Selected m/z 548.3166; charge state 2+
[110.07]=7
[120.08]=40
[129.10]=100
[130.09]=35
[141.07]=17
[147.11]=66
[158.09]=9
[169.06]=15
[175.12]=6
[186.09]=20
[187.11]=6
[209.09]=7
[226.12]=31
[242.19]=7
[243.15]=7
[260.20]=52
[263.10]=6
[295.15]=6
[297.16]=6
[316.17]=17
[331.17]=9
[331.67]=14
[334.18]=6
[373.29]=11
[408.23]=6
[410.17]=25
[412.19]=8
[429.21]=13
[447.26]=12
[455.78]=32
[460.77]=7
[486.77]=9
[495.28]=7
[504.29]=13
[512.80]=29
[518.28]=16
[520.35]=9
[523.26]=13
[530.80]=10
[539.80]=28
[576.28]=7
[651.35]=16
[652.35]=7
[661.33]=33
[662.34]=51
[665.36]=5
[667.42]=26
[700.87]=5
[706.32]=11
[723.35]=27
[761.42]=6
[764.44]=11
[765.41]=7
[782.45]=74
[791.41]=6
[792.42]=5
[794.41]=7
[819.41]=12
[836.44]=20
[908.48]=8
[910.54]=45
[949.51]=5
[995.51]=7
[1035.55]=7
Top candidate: ANKDFFILK (99%)
Modified residues: none; Precursor mass error: +5.7 ppm; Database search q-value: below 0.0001; Measured neutral mass: 1094.619 Da; Order not shown by the fragments: none
Interpreted peaks: [(129.10, "y1-H2O"), (782.45, "y6"), (147.11, "y1"), (260.20, "y2"), (910.54, "y7"), (120.08, "imm(F)"), (130.09, "y1-NH3"), (455.78, "y7^2+"), (512.80, "y8^2+"), (539.80, "p-NH3^2+"), (723.35, "b6"), (667.42, "y5"), (410.17, "internal-DFF"), (836.44, "b7"), (186.09, "b2"), (169.06, "b2-NH3"), (429.21, "b4"), (504.29, "y8-NH3^2+"), (523.26, "internal-DFFI"), (819.41, "b7-NH3"), (447.26, "y7-NH3^2+"), (706.32, "b6-NH3"), (373.29, "y3"), (764.44, "y6-H2O"), (520.35, "y4"), (158.09, "a2"), (412.19, "b4-NH3"), (243.15, "internal-NK"), (242.19, "y2-H2O"), (576.28, "b5"), (263.10, "internal-DF"), (297.16, "b3-NH3"), (408.23, "internal-FFI"), (295.15, "internal-FF"), (949.51, "b8")]

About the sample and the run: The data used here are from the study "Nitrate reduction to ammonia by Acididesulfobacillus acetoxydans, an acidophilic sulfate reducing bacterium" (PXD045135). Sample organism: Acididesulfobacillus acetoxydans. Recorded for this sample: strain: DSM 29876; material: cells; medium: anoxic basal medium with glycerol and yeast extract; time: mid-exponential phase; treatment: nitrate as electron acceptor (20 mM nitrate). The protease here was trypsin. Tandem mass spectra were obtained on Orbitrap Exploris 480 by means of HCD fragmentation.